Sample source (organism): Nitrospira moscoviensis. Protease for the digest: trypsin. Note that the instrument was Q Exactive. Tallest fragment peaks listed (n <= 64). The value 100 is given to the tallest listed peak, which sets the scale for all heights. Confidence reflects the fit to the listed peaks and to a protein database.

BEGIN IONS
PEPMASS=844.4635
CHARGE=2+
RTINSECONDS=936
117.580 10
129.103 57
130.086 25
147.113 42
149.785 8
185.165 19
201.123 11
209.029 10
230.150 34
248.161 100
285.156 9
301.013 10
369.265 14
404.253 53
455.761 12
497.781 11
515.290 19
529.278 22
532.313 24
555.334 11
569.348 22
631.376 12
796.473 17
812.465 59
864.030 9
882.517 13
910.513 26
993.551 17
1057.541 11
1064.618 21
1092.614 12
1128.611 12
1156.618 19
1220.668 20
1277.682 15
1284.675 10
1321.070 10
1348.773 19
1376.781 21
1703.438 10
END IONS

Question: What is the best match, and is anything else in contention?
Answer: LVRAELNNM(+15.99)VQGVTK (prob. 0.99)

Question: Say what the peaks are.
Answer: y1-18 129.103; y1-17 130.086; y1 147.113; a2 185.165; internal-VT 201.123; y2-18 230.150; y2 248.161; internal-VQG 285.156; b3 369.265; y4 404.253; b8^2 455.761; y5-17 515.290; b9^2 529.278; y5 532.313; b5 569.348; y6 631.376; b7 796.473; parent-64^2 812.465; a8 882.517; b8 910.513; b9-64 993.551; b9 1057.541; b10-64 1092.614; b10 1156.618; b11 1284.675